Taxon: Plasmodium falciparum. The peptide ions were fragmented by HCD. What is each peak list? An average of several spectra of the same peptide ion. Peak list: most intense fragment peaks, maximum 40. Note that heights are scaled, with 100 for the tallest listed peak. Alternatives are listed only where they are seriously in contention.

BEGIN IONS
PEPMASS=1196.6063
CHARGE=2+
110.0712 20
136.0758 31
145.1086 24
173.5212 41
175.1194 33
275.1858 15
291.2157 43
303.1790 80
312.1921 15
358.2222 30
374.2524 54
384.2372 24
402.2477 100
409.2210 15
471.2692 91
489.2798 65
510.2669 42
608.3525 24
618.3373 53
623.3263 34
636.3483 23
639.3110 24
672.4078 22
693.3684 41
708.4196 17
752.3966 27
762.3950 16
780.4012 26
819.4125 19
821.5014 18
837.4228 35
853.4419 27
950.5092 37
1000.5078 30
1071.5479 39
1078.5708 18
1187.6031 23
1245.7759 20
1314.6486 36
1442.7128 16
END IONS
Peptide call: (+144.10)-GTVSFGSGLQGWAFTLETFSR
Posterior probability: 99%
PTMs: an iTRAQ 4-plex tag on the N-terminus
Share of listed intensity explained: 78%
Cleavages seen: 17 of 20
Fragment matches:
tag ion	145.1086
y1	175.1194
a2	275.1858
b2	303.1790
a3	374.2524
b3-H2O	384.2372
b3	402.2477
y3	409.2210
b4-H2O	471.2692
b4	489.2798
y4	510.2669
a5	608.3525
b5-H2O	618.3373
b5	636.3483
y5	639.3110
b6	693.3684
y6	752.3966
b7-H2O	762.3950
b7	780.4012
b8-H2O	819.4125
b8	837.4228
y7	853.4419
b9	950.5092
y8	1000.5078
y9	1071.5479
b10	1078.5708
prec-H2O²⁺	1187.6031
y11	1314.6486
y12	1442.7128